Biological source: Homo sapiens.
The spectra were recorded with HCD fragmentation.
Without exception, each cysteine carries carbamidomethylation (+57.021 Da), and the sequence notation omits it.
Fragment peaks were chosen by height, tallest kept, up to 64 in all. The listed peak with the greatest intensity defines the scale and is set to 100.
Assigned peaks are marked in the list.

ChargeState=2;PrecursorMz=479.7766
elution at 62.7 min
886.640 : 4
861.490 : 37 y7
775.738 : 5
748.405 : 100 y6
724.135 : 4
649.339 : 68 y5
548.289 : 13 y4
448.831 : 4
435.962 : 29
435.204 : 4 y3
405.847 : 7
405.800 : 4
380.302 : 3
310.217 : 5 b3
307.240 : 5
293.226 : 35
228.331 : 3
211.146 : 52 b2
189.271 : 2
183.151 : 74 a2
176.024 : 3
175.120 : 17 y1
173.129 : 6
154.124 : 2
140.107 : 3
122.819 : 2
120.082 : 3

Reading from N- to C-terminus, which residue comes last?
Arginine, symbol R.

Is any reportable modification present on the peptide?
No modification to report.

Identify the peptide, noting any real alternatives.
PLVTLMER
Posterior probability: 99%